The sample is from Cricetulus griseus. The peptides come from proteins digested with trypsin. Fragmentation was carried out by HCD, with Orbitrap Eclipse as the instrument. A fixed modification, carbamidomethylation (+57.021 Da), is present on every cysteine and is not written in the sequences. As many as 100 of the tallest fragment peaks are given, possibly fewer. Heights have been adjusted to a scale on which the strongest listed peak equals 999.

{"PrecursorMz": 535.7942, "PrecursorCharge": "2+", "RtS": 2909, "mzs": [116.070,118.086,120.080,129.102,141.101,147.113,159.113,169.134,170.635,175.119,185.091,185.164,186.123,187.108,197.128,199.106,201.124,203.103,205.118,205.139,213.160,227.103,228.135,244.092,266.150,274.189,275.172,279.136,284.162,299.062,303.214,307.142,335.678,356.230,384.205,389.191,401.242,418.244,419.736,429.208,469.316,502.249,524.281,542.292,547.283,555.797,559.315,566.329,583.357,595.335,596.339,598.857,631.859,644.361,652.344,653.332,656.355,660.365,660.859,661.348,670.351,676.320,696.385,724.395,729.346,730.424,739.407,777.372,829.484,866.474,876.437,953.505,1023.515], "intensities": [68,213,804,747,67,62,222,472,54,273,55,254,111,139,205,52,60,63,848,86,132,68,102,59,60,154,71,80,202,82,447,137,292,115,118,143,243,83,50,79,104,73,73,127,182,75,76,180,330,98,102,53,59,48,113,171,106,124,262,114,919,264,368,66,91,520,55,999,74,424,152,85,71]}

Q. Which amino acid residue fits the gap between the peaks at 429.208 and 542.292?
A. That is a gap of 113.084, so it matches leucine or isoleucine (L/I) (residue mass 113.084).

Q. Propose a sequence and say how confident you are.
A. GKGGEIQPVSV (0.99)

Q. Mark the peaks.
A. [(118.086, "y1"), (205.118, "y2"), (401.242, "y4"), (186.123, "b2"), (429.208, "b5"), (542.292, "b6"), (670.351, "b7"), (335.678, "b7^2"), (384.205, "b8^2"), (866.474, "b9"), (953.505, "b10"), (187.108, "y2-18"), (524.281, "b6-18"), (652.344, "b7-18"), (244.092, "int. GGE"), (266.150, "int. PVS-18"), (284.162, "int. PVS")]

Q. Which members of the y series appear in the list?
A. y1, y2 and y4.

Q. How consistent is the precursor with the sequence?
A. The error is -2.7 ppm, given a calculated m/z of 535.7957.

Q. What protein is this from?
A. 10 kDa heat shock protein, mitochondrial (H671_2g6480, A0A061ID29), residues 72 to 82; the same sequence is also encoded elsewhere (other genes: 3).